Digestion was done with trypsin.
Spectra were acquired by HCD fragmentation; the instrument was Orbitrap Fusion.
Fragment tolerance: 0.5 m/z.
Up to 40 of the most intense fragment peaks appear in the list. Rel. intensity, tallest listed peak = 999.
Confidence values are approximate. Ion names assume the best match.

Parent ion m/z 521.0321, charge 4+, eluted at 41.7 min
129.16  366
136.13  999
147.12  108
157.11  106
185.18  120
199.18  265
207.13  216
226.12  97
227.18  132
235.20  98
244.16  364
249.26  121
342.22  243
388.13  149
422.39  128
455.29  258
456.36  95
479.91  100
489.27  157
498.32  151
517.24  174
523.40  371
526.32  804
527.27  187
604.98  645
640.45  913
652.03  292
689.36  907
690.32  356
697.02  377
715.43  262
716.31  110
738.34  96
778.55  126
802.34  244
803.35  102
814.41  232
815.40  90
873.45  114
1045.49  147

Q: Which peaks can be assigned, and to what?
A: y1 (147.12) | y2 (244.16) | y4 (388.13) | y5 (517.24) | y7 (715.43) | y8++ (422.39) | y9++ (479.91) | y10 (1045.49) | y10++ (523.40) | y11++ (604.98) | y12++ (640.45) | y13++ (697.02) | y14++ (778.55) | y15++ (814.41) | b3 (342.22) | b4 (455.29) | b5 (526.32) | b6 (689.36) | b7 (802.34) | b8 (873.45) | b13+++ (489.27) | y2-H2O (226.12) | y2-NH3 (227.18) | a5 (498.32) | a1 or y1-H2O (129.16) | immonium Y (136.13) | b4 iso1 (456.36) | b5 iso1 (527.27) | b6 iso1 (690.32) | y7 iso1 (716.31) | b7 iso1 (803.35)

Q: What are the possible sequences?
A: RNALAYLAYSDKVVEGSPK, 99%